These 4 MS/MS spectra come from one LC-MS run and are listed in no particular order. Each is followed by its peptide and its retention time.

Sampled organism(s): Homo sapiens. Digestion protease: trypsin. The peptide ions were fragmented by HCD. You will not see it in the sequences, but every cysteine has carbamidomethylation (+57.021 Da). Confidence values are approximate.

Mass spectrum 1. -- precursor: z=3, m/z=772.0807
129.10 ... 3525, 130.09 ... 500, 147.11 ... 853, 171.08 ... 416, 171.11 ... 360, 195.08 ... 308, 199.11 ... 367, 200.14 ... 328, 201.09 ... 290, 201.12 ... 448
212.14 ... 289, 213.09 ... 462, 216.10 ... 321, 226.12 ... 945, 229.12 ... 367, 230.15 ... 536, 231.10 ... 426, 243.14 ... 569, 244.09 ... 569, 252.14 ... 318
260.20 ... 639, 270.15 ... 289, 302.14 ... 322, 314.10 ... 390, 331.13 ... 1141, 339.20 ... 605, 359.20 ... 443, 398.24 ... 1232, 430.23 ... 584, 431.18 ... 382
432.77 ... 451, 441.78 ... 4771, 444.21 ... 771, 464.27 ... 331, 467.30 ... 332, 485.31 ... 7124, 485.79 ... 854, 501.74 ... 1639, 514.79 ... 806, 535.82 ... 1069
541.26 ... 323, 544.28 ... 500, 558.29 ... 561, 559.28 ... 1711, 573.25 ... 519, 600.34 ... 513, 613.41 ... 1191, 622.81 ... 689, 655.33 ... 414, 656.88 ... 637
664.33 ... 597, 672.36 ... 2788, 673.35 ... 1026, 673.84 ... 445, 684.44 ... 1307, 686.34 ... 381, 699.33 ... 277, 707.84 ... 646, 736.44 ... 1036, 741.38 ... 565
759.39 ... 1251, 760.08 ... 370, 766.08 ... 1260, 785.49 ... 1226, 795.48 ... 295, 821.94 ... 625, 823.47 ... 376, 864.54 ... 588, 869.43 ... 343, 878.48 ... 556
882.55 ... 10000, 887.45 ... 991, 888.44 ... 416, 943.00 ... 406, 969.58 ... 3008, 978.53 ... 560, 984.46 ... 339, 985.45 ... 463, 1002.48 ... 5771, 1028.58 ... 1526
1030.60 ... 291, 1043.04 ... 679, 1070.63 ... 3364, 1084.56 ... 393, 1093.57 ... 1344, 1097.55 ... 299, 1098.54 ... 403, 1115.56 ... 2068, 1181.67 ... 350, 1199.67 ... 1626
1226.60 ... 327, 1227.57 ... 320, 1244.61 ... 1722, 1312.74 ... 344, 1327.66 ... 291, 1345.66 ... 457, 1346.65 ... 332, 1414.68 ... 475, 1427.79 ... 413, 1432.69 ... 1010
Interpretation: KTEAELSQDLETSPTAKPQIK
Confidence: 99%
Fragment annotation: 147.11 (y1); 260.20 (y2); 485.31 (y4); 613.41 (y5); 684.44 (y6); 785.49 (y7); 882.55 (y8); 441.78 (y8(2+)); 969.58 (y9); 1070.63 (y10); 535.82 (y10(2+)); 1199.67 (y11); 600.34 (y11(2+)); 1312.74 (y12); 656.88 (y12(2+)); 1427.79 (y13); 821.94 (y15(2+)); 878.48 (y16(2+)); 943.00 (y17(2+)); 978.53 (y18(2+)); 1043.04 (y19(2+)); 1093.57 (y20(2+)); 230.15 (b2); 359.20 (b3); 430.23 (b4); 559.28 (b5); 672.36 (b6); 759.39 (b7); 887.45 (b8); 1002.48 (b9); 501.74 (b9(2+)); 1115.56 (b10); 558.29 (b10(2+)); 1244.61 (b11); 622.81 (b11(2+)); 1345.66 (b12); 1432.69 (b13); 1084.56 (b20(2+)); 129.10 (y1-H2O); 130.09 (y1-NH3); 467.30 (y4-H2O); 864.54 (y8-H2O); 432.77 (y8-H2O(2+)); 1181.67 (y11-H2O); 212.14 (b2-H2O); 541.26 (b5-H2O); 655.33 (b6-NH3); 741.38 (b7-H2O); 869.43 (b8-H2O); 984.46 (b9-H2O); 985.45 (b9-NH3); 1097.55 (b10-H2O); 1098.54 (b10-NH3); 1226.60 (b11-H2O); 1327.66 (b12-H2O); 664.33 (b12-H2O(2+)); 1414.68 (b13-H2O); 707.84 (b13-H2O(2+)); 766.08 (parent-H2O(3+)); 171.11 (int. PT-CO); 199.11 (int. PT); 200.14 (int. AK); 201.09 (int. EA); 201.12 (int. LS); 213.09 (int. TE-H2O); 216.10 (int. SQ); 226.12 (int. PQ); 229.12 (int. DL); 231.10 (int. TE); 243.14 (int. EL); 244.09 (int. QD); 252.14 (int. PTA-H2O); 270.15 (int. PTA); 302.14 (int. TEA); 331.13 (int. SQD); 339.20 (int. PQI); 398.24 (int. PTAK); 431.18 (int. TEAE); 444.21 (int. LSQD)
tR = 36.1 min

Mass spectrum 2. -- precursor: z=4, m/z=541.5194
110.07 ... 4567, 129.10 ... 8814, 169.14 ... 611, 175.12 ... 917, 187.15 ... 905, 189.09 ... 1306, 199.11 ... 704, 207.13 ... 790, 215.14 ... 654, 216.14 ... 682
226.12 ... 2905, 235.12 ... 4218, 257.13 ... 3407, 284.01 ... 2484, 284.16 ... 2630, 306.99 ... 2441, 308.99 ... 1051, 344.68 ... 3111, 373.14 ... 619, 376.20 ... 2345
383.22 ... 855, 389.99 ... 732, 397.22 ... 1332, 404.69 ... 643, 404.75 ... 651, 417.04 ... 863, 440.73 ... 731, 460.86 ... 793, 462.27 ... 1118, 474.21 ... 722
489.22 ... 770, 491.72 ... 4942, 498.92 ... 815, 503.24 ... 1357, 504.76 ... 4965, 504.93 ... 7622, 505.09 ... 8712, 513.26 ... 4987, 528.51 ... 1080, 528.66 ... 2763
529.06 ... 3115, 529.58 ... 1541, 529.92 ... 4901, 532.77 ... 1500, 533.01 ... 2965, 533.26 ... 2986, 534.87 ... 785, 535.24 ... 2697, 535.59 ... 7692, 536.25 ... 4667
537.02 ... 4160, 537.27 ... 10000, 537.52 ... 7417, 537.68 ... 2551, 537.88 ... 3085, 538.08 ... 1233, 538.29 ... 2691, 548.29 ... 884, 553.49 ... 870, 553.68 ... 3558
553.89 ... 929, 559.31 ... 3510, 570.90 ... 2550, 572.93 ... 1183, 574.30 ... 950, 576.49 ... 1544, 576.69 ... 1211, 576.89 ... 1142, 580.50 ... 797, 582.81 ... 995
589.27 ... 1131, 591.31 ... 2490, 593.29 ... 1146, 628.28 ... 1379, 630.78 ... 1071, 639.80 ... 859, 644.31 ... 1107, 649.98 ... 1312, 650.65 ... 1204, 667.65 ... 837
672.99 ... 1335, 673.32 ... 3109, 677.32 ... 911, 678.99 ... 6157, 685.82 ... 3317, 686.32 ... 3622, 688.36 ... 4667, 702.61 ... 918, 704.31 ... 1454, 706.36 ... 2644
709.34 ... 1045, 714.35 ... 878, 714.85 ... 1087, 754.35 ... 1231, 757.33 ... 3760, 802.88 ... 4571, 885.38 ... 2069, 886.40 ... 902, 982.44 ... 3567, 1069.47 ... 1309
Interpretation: KSTLEPHSTLSPQEDHSNR
Confidence: 99%
Fragment annotation: 175.12 (y1); 376.20 (y3); 513.26 (y4); 257.13 (y4(2+)); 628.28 (y5); 757.33 (y6); 885.38 (y7); 982.44 (y8); 491.72 (y8(2+)); 1069.47 (y9); 535.24 (y9(2+)); 685.82 (y12(2+)); 754.35 (y13(2+)); 503.24 (y13(3+)); 802.88 (y14(2+)); 535.59 (y14(3+)); 649.98 (y17(3+)); 678.99 (y18(3+)); 216.14 (b2); 559.31 (b5); 397.22 (b7(2+)); 440.73 (b8(2+)); 591.31 (b11(2+)); 199.11 (b2-NH3); 207.13 (b4-NH3(2+)); 582.81 (b11-NH3(2+)); 537.02 (parent-H2O(4+)); 537.27 (parent-NH3(4+)); 373.14 (int. QED); 110.07 (immonium H); 537.52 (parent-NH3(4+) iso1); 686.32 (y12(2+) iso1)
tR = 28.8 min

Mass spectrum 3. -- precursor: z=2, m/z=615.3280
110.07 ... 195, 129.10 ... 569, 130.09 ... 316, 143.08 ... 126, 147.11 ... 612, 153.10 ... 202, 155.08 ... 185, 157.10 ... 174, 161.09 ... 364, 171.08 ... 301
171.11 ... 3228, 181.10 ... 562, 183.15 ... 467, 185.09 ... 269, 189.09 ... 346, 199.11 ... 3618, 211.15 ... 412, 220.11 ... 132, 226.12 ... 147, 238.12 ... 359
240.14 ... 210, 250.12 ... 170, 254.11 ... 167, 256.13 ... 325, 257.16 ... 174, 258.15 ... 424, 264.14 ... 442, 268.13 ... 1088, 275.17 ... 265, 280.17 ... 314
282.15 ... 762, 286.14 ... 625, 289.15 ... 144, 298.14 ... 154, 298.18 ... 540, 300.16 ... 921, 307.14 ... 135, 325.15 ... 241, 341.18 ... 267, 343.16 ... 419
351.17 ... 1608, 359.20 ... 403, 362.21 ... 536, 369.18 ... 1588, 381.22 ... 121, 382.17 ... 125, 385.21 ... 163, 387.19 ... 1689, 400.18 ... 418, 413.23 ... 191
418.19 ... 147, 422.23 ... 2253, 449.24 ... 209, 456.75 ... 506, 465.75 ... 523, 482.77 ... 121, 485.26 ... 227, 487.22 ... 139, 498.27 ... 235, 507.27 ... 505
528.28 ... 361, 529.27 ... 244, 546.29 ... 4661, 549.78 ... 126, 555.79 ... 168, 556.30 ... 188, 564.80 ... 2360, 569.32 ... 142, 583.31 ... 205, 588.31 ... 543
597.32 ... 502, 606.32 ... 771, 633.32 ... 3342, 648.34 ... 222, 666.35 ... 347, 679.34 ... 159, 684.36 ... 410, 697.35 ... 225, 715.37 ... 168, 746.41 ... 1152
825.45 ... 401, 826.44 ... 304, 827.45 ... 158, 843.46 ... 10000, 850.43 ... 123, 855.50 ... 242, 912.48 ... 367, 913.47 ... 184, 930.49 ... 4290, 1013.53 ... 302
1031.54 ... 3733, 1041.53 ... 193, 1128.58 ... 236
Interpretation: TPTSPLSPSSQK
Confidence: 99%
Fragment annotation: 147.11 (y1); 275.17 (y2); 362.21 (y3); 449.24 (y4); 546.29 (y5); 633.32 (y6); 746.41 (y7); 843.46 (y8); 422.23 (y8(2+)); 930.49 (y9); 465.75 (y9(2+)); 1031.54 (y10); 564.80 (y11(2+)); 199.11 (b2); 300.16 (b3); 387.19 (b4); 684.36 (b7); 129.10 (y1-H2O); 130.09 (y1-NH3); 257.16 (y2-H2O); 258.15 (y2-NH3); 528.28 (y5-H2O); 529.27 (y5-NH3); 825.45 (y8-H2O); 826.44 (y8-NH3); 413.23 (y8-H2O(2+)); 912.48 (y9-H2O); 913.47 (y9-NH3); 456.75 (y9-H2O(2+)); 1013.53 (y10-H2O); 507.27 (y10-H2O(2+)); 555.79 (y11-H2O(2+)); 181.10 (b2-H2O); 282.15 (b3-H2O); 369.18 (b4-H2O); 666.35 (b7-H2O); 171.11 (a2); 359.20 (a4); 606.32 (parent-H2O(2+)); 157.10 (int. SP-CO); 161.09 (int. TS-CO); 171.08 (int. TS-H2O); 183.15 (int. PL-CO); 185.09 (int. SP); 189.09 (int. TS); 211.15 (int. PL); 268.13 (int. PTS-H2O); 280.17 (int. SPL-H2O); 286.14 (int. PTS); 298.18 (int. SPL); 385.21 (int. SPLS); 400.18 (int. PSSQ); 556.30 (y11-H2O(2+) iso1)
tR = 31.3 min

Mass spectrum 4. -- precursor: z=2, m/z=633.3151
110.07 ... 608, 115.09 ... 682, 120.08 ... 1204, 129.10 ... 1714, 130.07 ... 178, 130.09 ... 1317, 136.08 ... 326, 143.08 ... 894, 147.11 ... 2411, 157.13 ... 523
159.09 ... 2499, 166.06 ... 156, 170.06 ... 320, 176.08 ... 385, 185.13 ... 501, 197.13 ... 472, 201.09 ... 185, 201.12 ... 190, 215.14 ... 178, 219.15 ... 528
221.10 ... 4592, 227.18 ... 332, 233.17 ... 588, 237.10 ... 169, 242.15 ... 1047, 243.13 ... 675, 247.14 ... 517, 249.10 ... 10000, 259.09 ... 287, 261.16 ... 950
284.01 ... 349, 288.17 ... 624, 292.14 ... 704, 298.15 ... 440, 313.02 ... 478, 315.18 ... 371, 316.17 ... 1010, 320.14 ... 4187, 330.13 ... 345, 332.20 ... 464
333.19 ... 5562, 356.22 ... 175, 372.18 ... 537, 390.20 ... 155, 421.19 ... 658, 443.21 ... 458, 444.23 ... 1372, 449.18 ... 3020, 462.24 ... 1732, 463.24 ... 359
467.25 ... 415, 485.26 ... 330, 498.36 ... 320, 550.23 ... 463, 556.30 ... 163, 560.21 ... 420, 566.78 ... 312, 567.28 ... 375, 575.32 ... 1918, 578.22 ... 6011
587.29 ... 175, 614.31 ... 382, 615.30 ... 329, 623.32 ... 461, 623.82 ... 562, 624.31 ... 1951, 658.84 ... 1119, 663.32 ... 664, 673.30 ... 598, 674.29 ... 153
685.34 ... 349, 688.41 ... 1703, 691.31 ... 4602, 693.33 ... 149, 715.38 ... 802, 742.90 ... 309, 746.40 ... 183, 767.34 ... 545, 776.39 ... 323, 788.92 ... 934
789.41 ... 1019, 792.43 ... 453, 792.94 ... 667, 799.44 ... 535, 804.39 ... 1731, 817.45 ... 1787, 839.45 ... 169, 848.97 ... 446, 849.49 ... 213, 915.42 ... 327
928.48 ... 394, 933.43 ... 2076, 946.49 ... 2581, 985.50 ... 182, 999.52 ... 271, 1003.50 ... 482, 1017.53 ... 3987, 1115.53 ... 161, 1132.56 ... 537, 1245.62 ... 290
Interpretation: (pyro)-QHAEELLEWK
Confidence: 99%
Fragment annotation: 147.11 (y1); 333.19 (y2); 462.24 (y3); 575.32 (y4); 688.41 (y5); 817.45 (y6); 946.49 (y7); 1017.53 (y8); 249.10 (b2); 320.14 (b3); 449.18 (b4); 578.22 (b5); 691.31 (b6); 804.39 (b7); 933.43 (b8); 129.10 (y1-H2O); 130.09 (y1-NH3); 316.17 (y2-NH3); 444.23 (y3-H2O); 799.44 (y6-H2O); 928.48 (y7-H2O); 999.52 (y8-H2O); 673.30 (b6-H2O); 221.10 (a2); 292.14 (a3); 421.19 (a4); 550.23 (a5); 663.32 (a6); 624.31 (parent-H2O(2+)); 201.09 (int. AE); 215.14 (int. EL-CO); 227.18 (int. LL); 243.13 (int. EL); 259.09 (int. EE); 330.13 (int. AEE); 356.22 (int. ELL); 372.18 (int. EEL); 443.21 (int. AEEL); 485.26 (int. EELL); 110.07 (immonium H); 159.09 (immonium W)
tR = 47.8 min